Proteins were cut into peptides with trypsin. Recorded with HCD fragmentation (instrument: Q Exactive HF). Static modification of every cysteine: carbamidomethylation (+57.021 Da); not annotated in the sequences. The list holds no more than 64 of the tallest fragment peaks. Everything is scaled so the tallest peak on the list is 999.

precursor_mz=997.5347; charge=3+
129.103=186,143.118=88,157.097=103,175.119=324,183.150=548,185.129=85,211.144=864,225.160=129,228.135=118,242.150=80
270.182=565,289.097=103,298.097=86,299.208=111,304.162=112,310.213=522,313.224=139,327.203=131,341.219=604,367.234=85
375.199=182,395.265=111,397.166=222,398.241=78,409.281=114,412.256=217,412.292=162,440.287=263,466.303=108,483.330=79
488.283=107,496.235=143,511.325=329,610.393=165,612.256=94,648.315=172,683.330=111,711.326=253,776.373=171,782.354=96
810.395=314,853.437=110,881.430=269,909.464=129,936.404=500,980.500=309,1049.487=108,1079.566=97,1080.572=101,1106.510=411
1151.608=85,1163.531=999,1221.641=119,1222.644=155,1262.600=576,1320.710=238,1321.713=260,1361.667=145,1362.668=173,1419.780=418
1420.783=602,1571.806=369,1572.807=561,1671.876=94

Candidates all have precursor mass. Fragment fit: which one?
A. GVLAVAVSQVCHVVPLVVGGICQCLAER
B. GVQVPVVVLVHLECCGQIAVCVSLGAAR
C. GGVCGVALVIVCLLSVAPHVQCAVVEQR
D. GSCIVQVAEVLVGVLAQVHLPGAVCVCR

A, GVLAVAVSQVCHVVPLVVGGICQCLAER.

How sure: very high, 99%
What each peak is:
175.12	y1
304.16	y2
375.20	y3
488.28	y4
648.32	y5
776.37	y6
936.40	y7
1049.49	y8
1106.51	y9
1163.53	y10
1262.60	y11
1361.67	y12
1571.81	y14
157.10	b2
270.18	b3
341.22	b4
440.29	b5
511.33	b6
610.39	b7
1221.64	b12
1320.71	b13
1419.78	b14
129.10	a2
313.22	a4
412.29	a5
483.33	a6
183.15	int PL-28
185.13	int LA
211.14	int PL
228.14	int QV
242.15	int AVA
289.10	int CQ
298.10	int CH
310.21	int VPL
327.20	int VGGI
397.17	int VCH
409.28	int VVPL
466.30	int PLVVG
496.24	int VCHV
1222.64	b12 iso1
1321.71	b13 iso1
1362.67	y12 iso1
1420.78	b14 iso1
1572.81	y14 iso1